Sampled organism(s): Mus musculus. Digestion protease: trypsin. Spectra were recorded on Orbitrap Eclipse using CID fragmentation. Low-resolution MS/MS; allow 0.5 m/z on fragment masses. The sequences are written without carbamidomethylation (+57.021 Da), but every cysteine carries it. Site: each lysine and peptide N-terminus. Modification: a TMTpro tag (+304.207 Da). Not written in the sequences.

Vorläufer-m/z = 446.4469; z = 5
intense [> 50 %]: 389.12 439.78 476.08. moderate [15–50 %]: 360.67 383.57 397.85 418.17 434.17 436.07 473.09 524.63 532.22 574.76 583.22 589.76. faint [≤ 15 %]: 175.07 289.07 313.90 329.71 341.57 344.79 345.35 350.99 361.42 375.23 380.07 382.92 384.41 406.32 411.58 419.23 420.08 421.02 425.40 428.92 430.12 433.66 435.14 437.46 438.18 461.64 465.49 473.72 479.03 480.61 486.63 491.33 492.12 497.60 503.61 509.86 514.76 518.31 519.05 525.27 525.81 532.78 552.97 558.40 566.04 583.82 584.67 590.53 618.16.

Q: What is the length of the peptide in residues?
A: Residue count: 13.

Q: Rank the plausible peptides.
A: NHTHQQDIDDLKR
Probability correct: 99%

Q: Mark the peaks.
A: 175.07 y(1), 360.67 y(3)^2, 397.85 b(4)^2, 476.08 y(5)^2, 532.22 y(6)^2, 583.22 b(7)^2, 589.76 y(7)^2

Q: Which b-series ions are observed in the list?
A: b4 and b7.

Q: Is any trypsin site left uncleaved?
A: 1, located after K12.

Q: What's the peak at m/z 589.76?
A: m/z 589.76 is labelled y(7)^2, which refers to the last 7 residues (DIDDLKR), charge 2+.

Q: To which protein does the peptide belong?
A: Protein max (Max, P28574), residues 78 to 90.